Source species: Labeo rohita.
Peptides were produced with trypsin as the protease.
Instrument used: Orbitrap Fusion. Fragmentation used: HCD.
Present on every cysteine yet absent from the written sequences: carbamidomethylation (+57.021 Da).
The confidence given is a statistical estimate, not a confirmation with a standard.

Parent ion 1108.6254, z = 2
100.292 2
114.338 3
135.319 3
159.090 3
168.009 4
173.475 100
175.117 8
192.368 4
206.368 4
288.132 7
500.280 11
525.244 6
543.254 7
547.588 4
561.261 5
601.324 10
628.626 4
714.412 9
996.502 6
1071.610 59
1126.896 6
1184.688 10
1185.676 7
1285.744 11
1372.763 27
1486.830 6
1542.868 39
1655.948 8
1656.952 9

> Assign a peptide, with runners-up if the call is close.
WTTTAIGLSTIPFIITPIDR
Conf.: 0.99

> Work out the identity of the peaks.
imm W (159.090), y1 (175.117), b2 (288.132), y4 (500.280), b5-18 (543.254), b5 (561.261), y5 (601.324), y6 (714.412), y9 (1071.610), y10 (1184.688), y11 (1285.744), y12 (1372.763), y14 (1542.868), y15 (1655.948), y15 isotope (1656.952)

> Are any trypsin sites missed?
None were missed.

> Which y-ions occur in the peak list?
y1, y4, y5, y6, y9, y10, y11, y12, y14 and y15.

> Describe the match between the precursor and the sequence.
The calculated m/z comes out at 1108.6199, for an error of +5.0 ppm.